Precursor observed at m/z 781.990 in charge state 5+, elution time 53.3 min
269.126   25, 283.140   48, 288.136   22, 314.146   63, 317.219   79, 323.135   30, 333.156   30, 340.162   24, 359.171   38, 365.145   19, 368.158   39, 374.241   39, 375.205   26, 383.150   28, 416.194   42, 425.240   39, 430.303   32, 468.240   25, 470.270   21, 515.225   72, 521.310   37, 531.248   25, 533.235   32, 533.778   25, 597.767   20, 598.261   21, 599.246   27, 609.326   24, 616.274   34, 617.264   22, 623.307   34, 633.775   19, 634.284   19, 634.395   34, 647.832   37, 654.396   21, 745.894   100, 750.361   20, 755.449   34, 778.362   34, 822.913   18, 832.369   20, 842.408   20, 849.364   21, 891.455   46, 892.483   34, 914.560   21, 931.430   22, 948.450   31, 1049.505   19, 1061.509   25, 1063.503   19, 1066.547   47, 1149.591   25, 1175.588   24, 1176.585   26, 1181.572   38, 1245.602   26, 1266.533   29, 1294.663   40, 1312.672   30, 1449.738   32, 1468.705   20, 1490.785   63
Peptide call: DAANFTSQVIIM[+15.9949]NHPGQIGNGYAPVLDC[+71.0371]HTSHIAVK, probability 25% or DAANFTSQVIIMNHP[+15.9949]GQIGNGYAPVLDC[+71.0371]HTSHIAVK, probability 15%
The fragments leave the site open.
Peak annotations for the leading candidate:
- 283.140: int(PGQ)
- 317.219: y3+
- 333.156: int(ANF)
- 425.240: int(PVLD)
- 430.303: y4+
- 533.778: y9++
- 647.832: y11++
- 654.396: y6+
- 745.894: y13++
- 755.449: y7+
- 891.455: y16++
- 1066.547: y9+
- 1181.572: y10+
- 1294.663: y11+
- 1490.785: y13+

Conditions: Enzyme: trypsin. These are HCD spectra.